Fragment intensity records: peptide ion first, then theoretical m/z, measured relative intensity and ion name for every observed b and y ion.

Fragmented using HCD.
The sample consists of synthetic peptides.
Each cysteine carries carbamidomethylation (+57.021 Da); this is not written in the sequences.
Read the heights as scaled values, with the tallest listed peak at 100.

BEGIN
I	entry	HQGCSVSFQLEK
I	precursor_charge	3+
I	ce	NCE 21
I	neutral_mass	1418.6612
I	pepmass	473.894
m/z 147.113, intensità 3.0 [y1]
m/z 242.092, intensità 2.0 [b4^2]
m/z 266.125, intensità 2.0 [b2]
m/z 276.155, intensità 3.0 [y2]
m/z 285.608, intensità 7.0 [b5^2]
m/z 332.687, intensità 4.0 [y5^2]
m/z 335.142, intensità 4.0 [b6^2]
m/z 376.203, intensità 13.0 [y6^2]
m/z 378.658, intensità 10.0 [b7^2]
m/z 389.239, intensità 6.0 [y3]
m/z 425.737, intensità 2.0 [y7^2]
m/z 483.177, intensità 9.0 [b4]
m/z 517.298, intensità 8.0 [y4]
m/z 549.268, intensità 2.0 [y9^2]
m/z 570.209, intensità 42.0 [b5]
m/z 572.764, intensità 1.0 [b10^2]
m/z 637.285, intensità 1.0 [b11^2]
m/z 664.366, intensità 15.0 [y5]
m/z 669.277, intensità 11.0 [b6]
m/z 751.398, intensità 100.0 [y6]
m/z 756.309, intensità 2.0 [b7]
m/z 850.467, intensità 5.0 [y7]
m/z 937.499, intensità 2.0 [y8]
END

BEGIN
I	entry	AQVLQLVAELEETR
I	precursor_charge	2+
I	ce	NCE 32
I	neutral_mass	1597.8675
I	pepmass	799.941
m/z 175.119, intensità 7.0 [y1]
m/z 200.103, intensità 100.0 [b2]
m/z 276.167, intensità 14.0 [y2]
m/z 299.171, intensità 69.0 [b3]
m/z 405.209, intensità 9.0 [y3]
m/z 412.255, intensità 17.0 [b4]
m/z 424.211, intensità 1.0 [y7^2]
m/z 534.252, intensità 11.0 [y4]
m/z 540.314, intensità 8.0 [b5]
m/z 647.336, intensità 20.0 [y5]
m/z 653.398, intensità 10.0 [b6]
m/z 752.466, intensità 3.0 [b7]
m/z 776.378, intensità 22.0 [y6]
m/z 823.504, intensità 1.0 [b8]
m/z 847.416, intensità 74.0 [y7]
m/z 946.484, intensità 74.0 [y8]
m/z 1059.568, intensità 63.0 [y9]
m/z 1187.627, intensità 61.0 [y10]
m/z 1300.711, intensità 46.0 [y11]
m/z 1399.779, intensità 21.0 [y12]
END

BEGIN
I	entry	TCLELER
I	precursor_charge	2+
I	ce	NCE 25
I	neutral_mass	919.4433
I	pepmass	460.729
m/z 175.119, intensità 6.0 [y1]
m/z 262.086, intensità 39.0 [b2]
m/z 304.162, intensità 5.0 [y2]
m/z 375.170, intensità 5.0 [b3]
m/z 410.205, intensità 16.0 [y6^2]
m/z 417.246, intensità 15.0 [y3]
m/z 504.212, intensità 1.0 [b4]
m/z 546.288, intensità 35.0 [y4]
m/z 659.372, intensità 100.0 [y5]
m/z 819.403, intensità 10.0 [y6]
END

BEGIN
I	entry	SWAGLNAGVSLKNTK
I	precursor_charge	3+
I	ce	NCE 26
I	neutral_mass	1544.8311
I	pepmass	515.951
m/z 274.119, intensità 28.0 [b2]
m/z 345.156, intensità 2.0 [b3]
m/z 362.203, intensità 2.0 [y3]
m/z 459.274, intensità 2.0 [y9^2]
m/z 490.298, intensità 2.0 [y4]
m/z 516.296, intensità 19.0 [y10^2]
m/z 572.838, intensità 5.0 [y11^2]
m/z 601.349, intensità 30.0 [y12^2]
m/z 603.382, intensità 1.0 [y5]
m/z 636.867, intensità 100.0 [y13^2]
m/z 690.414, intensità 7.0 [y6]
m/z 729.907, intensità 1.0 [y14^2]
m/z 789.483, intensità 2.0 [y7]
m/z 846.504, intensità 9.0 [y8]
m/z 917.541, intensità 4.0 [y9]
m/z 1031.584, intensità 2.0 [y10]
END